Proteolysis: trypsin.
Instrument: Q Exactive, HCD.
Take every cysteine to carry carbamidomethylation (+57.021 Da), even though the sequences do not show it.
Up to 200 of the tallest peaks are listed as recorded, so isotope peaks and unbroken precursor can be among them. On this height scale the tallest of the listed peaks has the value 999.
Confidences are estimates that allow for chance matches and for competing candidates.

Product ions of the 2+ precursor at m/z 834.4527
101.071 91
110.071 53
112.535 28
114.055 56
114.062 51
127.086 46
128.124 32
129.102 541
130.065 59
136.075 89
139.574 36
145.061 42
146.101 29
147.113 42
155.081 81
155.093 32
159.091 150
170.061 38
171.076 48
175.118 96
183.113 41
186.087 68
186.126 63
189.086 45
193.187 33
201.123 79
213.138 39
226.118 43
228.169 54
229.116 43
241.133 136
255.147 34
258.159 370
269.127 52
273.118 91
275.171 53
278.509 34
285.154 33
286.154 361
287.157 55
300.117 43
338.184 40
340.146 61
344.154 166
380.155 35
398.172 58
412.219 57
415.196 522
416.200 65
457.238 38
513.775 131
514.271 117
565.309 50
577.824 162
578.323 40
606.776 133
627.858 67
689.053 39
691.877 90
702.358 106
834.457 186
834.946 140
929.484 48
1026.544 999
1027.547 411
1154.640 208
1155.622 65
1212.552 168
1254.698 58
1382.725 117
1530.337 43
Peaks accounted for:
* 175.118 = y1
* 338.184 = y2
* 565.309 = y4
* 929.484 = y7
* 1026.544 = y8
* 513.775 = y8^2
* 1154.640 = y9
* 577.824 = y9^2
* 691.877 = y11^2
* 286.154 = b2
* 415.196 = b3
* 258.159 = a2
* 834.457 = parent^2
* 201.123 = internal VE-CO
* 226.118 = internal PQ
* 228.169 = internal VK
* 229.116 = internal VE
* 101.071 = immonium Q
* 110.071 = immonium H
* 136.075 = immonium Y
* 159.091 = immonium W
* 287.157 = b2 M+1
* 416.200 = b3 M+1
* 578.323 = y9^2 M+1
* 1027.547 = y8 M+1
Candidate sequences: {"WVEVKPQVHQVYR": "99%"}
Calculated mass: 1666.8944 Da
Intensity explained: 57%
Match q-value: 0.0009
Neutral mass: 1666.891 Da
Order not shown by the fragments: W1-V2, Q7-H9, Q10-V11